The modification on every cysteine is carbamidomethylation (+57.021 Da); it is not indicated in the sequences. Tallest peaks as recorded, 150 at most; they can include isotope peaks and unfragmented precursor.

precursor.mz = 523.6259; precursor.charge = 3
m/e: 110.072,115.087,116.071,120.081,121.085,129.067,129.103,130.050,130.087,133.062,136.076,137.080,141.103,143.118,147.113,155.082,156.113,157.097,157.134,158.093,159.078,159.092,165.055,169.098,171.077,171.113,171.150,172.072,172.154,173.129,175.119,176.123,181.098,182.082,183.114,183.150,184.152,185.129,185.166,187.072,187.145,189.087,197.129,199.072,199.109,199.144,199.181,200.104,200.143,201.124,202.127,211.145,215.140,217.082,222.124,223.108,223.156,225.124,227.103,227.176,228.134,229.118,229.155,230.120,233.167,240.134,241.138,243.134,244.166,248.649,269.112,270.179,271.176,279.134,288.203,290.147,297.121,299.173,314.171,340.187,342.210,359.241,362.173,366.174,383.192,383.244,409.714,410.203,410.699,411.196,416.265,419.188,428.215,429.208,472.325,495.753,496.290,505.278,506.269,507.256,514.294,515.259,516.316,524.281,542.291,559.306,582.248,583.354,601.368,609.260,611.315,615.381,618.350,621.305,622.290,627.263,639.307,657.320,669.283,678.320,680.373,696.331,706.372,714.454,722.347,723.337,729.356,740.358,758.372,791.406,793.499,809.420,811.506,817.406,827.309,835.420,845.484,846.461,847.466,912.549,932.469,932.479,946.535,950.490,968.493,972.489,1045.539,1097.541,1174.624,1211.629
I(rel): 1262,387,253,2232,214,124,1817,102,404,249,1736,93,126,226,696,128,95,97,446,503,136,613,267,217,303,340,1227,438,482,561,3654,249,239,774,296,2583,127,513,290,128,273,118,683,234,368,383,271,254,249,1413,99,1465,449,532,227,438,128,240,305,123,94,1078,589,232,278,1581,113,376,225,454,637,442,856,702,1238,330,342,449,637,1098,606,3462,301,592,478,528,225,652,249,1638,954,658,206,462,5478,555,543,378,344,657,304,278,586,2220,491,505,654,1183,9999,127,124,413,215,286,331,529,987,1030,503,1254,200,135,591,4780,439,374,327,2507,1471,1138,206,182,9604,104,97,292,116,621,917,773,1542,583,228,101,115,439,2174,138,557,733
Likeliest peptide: EKGNIDTPLELAIR
Certainty: very high, 99%
Mods: none
Calculated monoisotopic mass: 1567.8570 Da
Precursor error: -0.7 ppm
Bond coverage: 10 of 13
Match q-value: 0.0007
Protein's organism: Sordaria macrospora
Observed mass: 1567.856 Da
Residues whose order the peaks leave open: E1-N4
Assignments:
y5: 601.37
y7: 811.51
y4: 472.33
y6: 714.45
y1: 175.12
y3: 359.24
int. PL-CO: 183.15
b7-H2O: 740.36
b4-H2O: 411.20
b2-H2O: 240.13
b7: 758.37
int. PL: 211.15
int. ID-CO: 201.12
y2: 288.20
y5-H2O: 583.35
int. PLE: 340.19
int. ID: 229.12
b6: 657.32
b6-H2O: 639.31
y2-NH3: 271.18
y8: 912.55
int. ELA: 314.17
int. DT: 217.08
int. LA: 185.13
y1-NH3: 158.09
b5: 542.29
b4: 429.21
int. LE-CO: 215.14
int. LA-CO: 157.13
int. GN: 172.07
int. LE: 243.13
int. TP: 199.11
int. TP-CO: 171.11
y9 2+: 514.29
y1 isotope: 176.12
int. LE-H2O: 225.12
int. TP-H2O: 181.10
int. DT-H2O: 199.07
int. ID isotope: 230.12
b8 2+: 428.22
y7-H2O: 793.50
b10: 1097.54
int. PL-CO isotope: 184.15
int. DT-CO: 189.09
b2-H2O isotope: 241.14
b9-H2O: 950.49
int. ID-CO isotope: 202.13
int. NI: 228.13

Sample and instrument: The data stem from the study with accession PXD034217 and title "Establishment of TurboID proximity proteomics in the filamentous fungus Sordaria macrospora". Taxonomy: Sordaria macrospora. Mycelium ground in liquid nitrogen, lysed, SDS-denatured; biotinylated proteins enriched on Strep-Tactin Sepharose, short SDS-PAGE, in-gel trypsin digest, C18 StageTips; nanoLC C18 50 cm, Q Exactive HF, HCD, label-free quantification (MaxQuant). Proteolytic enzyme: trypsin. Source instrument: Q Exactive HF. Where isotope peaks gave a fragment's charge, it was converted to its singly charged m/z.